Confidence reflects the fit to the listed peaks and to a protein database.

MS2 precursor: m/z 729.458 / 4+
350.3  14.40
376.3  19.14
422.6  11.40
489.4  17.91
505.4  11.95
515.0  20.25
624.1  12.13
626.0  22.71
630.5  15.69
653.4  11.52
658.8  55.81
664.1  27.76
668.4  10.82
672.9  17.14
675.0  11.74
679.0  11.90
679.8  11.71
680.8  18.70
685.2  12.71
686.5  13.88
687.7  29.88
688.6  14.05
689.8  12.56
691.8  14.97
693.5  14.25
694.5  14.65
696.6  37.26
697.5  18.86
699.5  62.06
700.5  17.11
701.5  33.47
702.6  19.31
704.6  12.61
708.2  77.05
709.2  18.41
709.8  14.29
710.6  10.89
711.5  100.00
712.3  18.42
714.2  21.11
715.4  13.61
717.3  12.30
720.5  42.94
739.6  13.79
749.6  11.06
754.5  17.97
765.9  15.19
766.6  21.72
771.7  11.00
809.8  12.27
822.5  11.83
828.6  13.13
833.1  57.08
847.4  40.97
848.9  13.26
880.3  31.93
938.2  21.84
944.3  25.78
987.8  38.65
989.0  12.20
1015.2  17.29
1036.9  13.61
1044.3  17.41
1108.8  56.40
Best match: [TMT6plex]-ILGK[TMT6plex]DFQQYLPLVIEPLIK[TMT6plex], probability 99%
Modifications: a TMT 6/10/11-plex tag on the N-terminus, a TMT 6/10/11-plex tag on K4 and a TMT 6/10/11-plex tag on K19; Share of listed intensity explained: 24%; Bonds covered: 7 of 18; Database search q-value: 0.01; Protein's organism: Homo sapiens; Observed mass: 2913.803 Da; Residues the ladder does not order: I1-L10, P11-L12, P16-L17
Peak labels: 376.3 [y1 +K[TMT6plex]] | 489.4 [y2 +I] | 699.5 [y4 +PL] | 828.6 [y5 +E] | 626.0 [y9^2] | 833.1 [b10^2] | 938.2 [b12^2 +PL] | 987.8 [b13^2 +V] | 1044.3 [b14^2 +I] | 1108.8 [b15^2 +E] | 700.5 [y4 13C]

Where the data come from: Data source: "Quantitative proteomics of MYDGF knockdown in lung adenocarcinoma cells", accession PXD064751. Source organism: Homo sapiens. Cleaved with trypsin. The fragmentation method was CID, and the measurements were made on Orbitrap Fusion Lumos. Fragment masses are of low resolution, good to about 0.5 m/z.